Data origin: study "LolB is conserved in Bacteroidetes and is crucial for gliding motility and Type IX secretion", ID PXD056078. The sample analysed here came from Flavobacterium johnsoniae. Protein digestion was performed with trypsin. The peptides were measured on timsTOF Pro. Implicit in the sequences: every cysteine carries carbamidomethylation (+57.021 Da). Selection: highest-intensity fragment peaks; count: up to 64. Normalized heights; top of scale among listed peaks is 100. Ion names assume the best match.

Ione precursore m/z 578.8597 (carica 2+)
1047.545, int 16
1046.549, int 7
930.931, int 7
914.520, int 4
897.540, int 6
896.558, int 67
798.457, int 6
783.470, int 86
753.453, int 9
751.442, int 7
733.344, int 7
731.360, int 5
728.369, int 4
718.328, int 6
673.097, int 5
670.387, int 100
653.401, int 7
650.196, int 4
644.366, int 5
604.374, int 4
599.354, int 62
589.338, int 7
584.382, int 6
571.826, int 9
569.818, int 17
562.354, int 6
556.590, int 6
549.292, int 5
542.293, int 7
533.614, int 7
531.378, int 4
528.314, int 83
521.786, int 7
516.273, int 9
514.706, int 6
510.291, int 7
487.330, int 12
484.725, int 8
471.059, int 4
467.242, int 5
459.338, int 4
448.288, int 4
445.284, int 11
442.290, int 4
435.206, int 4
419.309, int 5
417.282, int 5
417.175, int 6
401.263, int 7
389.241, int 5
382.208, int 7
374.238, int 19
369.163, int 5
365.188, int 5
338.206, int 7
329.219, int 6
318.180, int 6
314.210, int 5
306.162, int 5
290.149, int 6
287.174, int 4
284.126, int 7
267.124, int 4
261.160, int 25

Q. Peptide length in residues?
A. Number of residues: 12.

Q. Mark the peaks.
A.
b2: 261.160
y4: 318.180
b3: 374.238
internal PLGGG: 382.208
internal FLLA: 445.284
b4: 487.330
y6: 528.314
y7: 599.354
y8: 670.387
y9: 783.470
b9: 896.558

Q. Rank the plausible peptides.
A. LFLLAAPLGGGK, confident, 99%

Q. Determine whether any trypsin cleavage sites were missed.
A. No missed sites.

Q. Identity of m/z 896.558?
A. m/z 896.558 is assigned as b9, that is, the first 9 residues (LFLLAAPLG), charge 1+.

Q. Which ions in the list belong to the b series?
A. b2, b3, b4 and b9.

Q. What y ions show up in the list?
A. y4, y6, y7, y8 and y9.